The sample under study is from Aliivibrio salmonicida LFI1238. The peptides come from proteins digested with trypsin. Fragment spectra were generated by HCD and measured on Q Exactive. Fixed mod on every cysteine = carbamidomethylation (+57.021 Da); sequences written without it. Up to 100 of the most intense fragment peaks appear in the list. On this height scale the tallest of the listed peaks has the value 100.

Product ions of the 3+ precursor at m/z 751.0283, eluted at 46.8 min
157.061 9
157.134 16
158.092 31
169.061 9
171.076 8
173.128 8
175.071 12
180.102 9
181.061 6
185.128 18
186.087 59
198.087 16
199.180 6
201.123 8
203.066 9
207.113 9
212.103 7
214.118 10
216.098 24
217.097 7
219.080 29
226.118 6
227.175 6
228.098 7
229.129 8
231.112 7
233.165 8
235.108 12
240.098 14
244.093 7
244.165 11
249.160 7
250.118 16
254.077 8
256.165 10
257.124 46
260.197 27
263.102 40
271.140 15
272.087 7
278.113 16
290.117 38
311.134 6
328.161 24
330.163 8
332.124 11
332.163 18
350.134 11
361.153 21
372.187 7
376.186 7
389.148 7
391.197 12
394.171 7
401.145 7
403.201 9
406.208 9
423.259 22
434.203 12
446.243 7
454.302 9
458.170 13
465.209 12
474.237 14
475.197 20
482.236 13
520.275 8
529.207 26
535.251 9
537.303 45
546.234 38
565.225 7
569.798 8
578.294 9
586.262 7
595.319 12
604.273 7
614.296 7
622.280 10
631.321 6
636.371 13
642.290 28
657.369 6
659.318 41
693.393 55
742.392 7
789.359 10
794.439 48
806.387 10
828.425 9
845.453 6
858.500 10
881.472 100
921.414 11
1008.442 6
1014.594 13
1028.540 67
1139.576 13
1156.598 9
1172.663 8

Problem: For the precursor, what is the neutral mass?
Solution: 2250.063 Da, calculated as (m/z − 1.00728) × 3.

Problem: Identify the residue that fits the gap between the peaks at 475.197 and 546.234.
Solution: The peaks are 71.037 apart, matching alanine (A) with residue mass 71.037.

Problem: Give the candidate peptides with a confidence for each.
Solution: NAAAM[Oxidation]ALFDSSQFSTGVNYIK (confident, 99%)

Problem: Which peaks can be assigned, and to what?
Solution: 260.197 (y2 +IK), 423.259 (y3 +Y), 537.303 (y4 +N), 636.371 (y5 +V), 693.393 (y6 +G), 794.439 (y7 +T), 881.472 (y8 +S), 1028.540 (y9 +F), 1156.598 (y10 +Q), 186.087 (b2 +NA), 257.124 (b3 +A), 328.161 (b4 +A), 475.197 (b5 +M[Oxidation]), 546.234 (b6 +A), 659.318 (b7 +L), 806.387 (b8 +F), 921.414 (b9 +D), 1008.442 (b10 +S), 520.275 (y4-17), 1139.576 (y10-17), 569.798 (y10-18^2), 169.061 (b2-17), 240.098 (b3-17), 311.134 (b4-17), 458.170 (b5-17), 482.236 (b6-64), 529.207 (b6-17), 595.319 (b7-64), 642.290 (b7-17), 742.392 (b8-64), 789.359 (b8-17), 158.092 (a2), 229.129 (a3), 631.321 (a7), 157.061 (internal SS-18), 157.134 (internal AL-28), 175.071 (internal SS), 185.128 (internal AL), 198.087 (internal SQ-18), 203.066 (internal DS), 207.113 (internal FS-28), 214.118 (internal VN), 216.098 (internal SQ), 217.097 (internal FS-18), 219.080 (internal AM[Oxidation]), 235.108 (internal FS), 250.118 (internal NY-28), 263.102 (internal FD), 271.140 (internal GVN), 278.113 (internal NY), 290.117 (internal AAM[Oxidation]), 332.124 (internal FDS-18), 332.163 (internal M[Oxidation]AL), 350.134 (internal FDS), 361.153 (internal AAAM[Oxidation]), 372.187 (internal TGVN), 376.186 (internal LFD), 391.197 (internal NYI), 403.201 (internal AM[Oxidation]AL), 434.203 (internal GVNY)

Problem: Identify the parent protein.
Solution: Outer membrane protein transport protein (VSAL_I2269, B6EJ27), residues 58 to 78.

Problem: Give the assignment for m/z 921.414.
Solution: The m/z 921.414 peak is b9, meaning the first 9 residues (NAAAMALFD), charge 1+.

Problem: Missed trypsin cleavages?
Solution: None present.